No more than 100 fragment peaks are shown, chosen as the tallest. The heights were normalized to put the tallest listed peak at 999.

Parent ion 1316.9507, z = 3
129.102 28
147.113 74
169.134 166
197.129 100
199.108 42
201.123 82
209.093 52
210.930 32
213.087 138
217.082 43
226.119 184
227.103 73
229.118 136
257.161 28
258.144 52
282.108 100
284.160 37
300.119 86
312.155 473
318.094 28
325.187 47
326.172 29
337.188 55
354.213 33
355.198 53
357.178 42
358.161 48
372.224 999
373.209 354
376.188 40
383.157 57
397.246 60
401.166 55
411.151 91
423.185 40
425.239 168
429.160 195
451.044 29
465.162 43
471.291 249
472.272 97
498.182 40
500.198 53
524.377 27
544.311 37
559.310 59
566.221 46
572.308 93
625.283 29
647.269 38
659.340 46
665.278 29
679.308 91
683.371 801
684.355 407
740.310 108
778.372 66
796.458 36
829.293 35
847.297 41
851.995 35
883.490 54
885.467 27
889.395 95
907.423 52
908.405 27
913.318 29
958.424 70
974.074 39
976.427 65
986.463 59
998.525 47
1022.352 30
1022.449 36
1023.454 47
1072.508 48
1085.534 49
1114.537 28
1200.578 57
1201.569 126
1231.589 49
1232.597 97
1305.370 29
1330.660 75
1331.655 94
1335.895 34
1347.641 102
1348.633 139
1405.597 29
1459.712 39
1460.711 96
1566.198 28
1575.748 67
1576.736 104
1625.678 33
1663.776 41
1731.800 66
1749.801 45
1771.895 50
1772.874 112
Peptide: VEQPVPDHSELVEDSSPDSEPVDLFSDDSIPDVPQK selected as M+1
Assignment confidence: 90%
Other contenders: nothing close
Modified residues: none | Calculated monoisotopic mass: 3946.8120 Da | Bonds covered: 17 of 35 | From protein: Reticulon-4 (RTN4, Q9NQC3) | Location: 724-759 | Neutral mass: 3947.830 Da (M+1 peak) | Order taken from the database: V1-E2, P4-L11, D14-E20, P21-V22, S26-D27, P31-D32, P34-Q35
What each peak is: y1-H2O at 129.102 | y1 at 147.113 | a2 at 201.123 | b2 at 229.118 | y2-H2O at 257.161 | y2-NH3 at 258.144 | internal-SPD-H2O at 282.108 | internal-SPD at 300.119 | internal-VPD at 312.155 | internal-SDD at 318.094 | internal-QPV at 325.187 | internal-EPV at 326.172 | y3-H2O at 354.213 | y3-NH3 at 355.198 | b3 at 357.178 | y3 at 372.224 | internal-DLF at 376.188 | internal-PVDL at 425.239 | internal-PDSE at 429.160 | internal-FSDD at 465.162 | y4 at 471.291 | internal-PDHSE at 566.221 | internal-PVDLF at 572.308 | internal-PDSEPV at 625.283 | internal-PVDLFS at 659.340 | internal-PDHSEL at 679.308 | y6 at 683.371 | y7 at 796.458 | y8 at 883.490 | y9 at 998.525 | y11 at 1200.578 | b11 at 1231.589 | b11 isotope at 1232.597 | b12 at 1330.660 | b12 isotope at 1331.655 | y12 at 1347.641 | y12 isotope at 1348.633 | b13 at 1459.712 | y13 at 1460.711 | y14 at 1575.748 | y16 at 1771.895

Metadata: The sample originates from Homo sapiens. Sample conditions: clinical group: histologically normal; time: fetal; material: brain; extract: basic reversed-phase peptide fractionation; method: basic reversed-phase fractionation, LTQ Orbitrap Elite; fraction: 12. The proteins underwent trypsin digestion. Fragmentation type: HCD.